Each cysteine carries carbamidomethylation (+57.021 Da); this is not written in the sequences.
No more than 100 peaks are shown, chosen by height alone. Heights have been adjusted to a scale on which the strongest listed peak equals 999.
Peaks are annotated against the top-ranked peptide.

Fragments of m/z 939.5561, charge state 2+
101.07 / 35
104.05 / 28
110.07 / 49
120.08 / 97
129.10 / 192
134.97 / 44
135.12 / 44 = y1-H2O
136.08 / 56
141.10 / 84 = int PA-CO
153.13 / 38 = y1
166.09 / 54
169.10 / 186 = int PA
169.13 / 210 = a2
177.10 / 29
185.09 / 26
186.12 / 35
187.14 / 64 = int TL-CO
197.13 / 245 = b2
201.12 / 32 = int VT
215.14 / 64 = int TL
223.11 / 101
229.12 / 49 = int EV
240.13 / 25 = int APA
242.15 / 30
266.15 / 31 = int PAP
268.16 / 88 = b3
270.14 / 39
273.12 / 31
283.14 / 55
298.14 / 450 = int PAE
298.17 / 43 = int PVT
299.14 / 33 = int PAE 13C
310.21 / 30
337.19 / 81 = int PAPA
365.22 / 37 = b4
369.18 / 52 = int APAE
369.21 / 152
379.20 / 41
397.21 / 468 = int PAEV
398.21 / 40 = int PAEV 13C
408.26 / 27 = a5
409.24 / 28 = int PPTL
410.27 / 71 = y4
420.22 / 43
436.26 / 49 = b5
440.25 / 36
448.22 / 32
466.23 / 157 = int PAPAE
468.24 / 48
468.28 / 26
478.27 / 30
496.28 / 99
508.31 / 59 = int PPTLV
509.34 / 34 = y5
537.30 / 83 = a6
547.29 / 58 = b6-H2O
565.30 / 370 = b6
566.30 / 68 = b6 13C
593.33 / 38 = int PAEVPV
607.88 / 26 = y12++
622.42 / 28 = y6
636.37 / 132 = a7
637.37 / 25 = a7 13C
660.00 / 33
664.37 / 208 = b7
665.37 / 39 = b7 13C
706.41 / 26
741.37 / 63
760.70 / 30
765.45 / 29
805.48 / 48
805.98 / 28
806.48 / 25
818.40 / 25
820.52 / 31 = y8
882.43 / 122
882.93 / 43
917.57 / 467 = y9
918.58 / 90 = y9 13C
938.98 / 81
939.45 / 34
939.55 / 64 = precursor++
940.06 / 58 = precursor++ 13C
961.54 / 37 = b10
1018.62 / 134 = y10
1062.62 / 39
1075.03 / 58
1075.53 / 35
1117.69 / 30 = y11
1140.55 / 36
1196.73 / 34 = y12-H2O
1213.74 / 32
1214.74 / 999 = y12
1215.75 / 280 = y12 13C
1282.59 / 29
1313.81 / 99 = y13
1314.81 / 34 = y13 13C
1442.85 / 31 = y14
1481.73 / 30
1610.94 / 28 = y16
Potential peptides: {"VPAPAEVPVTPPTLVSGLK[Label:13C(6)]": "99%"}
Modified residues: a heavy SILAC label on K19; Chemical formula: C81[13C]6H146N20O25; Calculated mass: 1877.0969 Da; Precursor error: +0.4 ppm; Matched intensity: 73%; Cleavages seen: 14 of 18; Source protein: Titin (Ttn, A2ASS6); Taxon: Mus musculus; Observed mass: 1877.098 Da; Stretches of unproven order: V1-P2, P12-T13, S16-L18

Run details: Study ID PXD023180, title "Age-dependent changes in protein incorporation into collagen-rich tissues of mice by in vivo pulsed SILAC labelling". Material from Mus musculus was analysed. Conditions of this sample: treatment: pulsed SILAC heavy lysine diet. The peptides come from proteins digested with trypsin. Precursors were fragmented using HCD.